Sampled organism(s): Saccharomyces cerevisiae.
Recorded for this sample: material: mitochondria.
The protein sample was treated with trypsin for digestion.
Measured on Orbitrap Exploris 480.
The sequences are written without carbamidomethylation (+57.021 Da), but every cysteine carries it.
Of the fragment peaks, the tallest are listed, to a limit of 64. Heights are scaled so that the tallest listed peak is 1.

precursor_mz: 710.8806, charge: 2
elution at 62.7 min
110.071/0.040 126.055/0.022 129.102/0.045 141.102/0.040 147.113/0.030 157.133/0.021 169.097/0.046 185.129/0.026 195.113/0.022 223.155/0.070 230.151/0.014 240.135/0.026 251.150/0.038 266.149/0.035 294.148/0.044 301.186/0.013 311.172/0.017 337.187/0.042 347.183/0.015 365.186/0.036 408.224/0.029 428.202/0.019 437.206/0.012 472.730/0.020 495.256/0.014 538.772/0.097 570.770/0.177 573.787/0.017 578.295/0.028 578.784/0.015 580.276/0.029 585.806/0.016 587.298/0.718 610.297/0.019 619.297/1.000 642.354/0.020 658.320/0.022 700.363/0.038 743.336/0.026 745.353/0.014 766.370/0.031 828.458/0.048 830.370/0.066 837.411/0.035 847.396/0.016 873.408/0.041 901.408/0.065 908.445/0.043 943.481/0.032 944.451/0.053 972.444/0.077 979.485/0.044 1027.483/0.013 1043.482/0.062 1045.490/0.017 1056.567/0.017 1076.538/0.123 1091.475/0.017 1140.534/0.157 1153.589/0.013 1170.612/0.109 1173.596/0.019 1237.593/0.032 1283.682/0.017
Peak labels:
y10 1170.612
a2 223.155
y7 828.458
immonium H 110.071
b2 251.150
y6 700.363
y8 943.481
y11^2 642.354
y11 1283.682
y9 1056.567
y10^2 585.806
b3-H2O 347.183
y10-NH3 1153.589
Rank 1: HINIDKPELEGR
Probability correct: 0.85
Other candidates: none found
Mods: none | Calculated mass: 1419.7470 Da | Precursor mass error: -0.3 ppm | Share of listed intensity explained: 11% | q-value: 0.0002 | Protein match: Mitochondrial inner membrane m-AAA protease component YTA12 (YTA12, P40341) | Precursor neutral mass: 1419.747 Da | Stretches of unproven order: P7-R12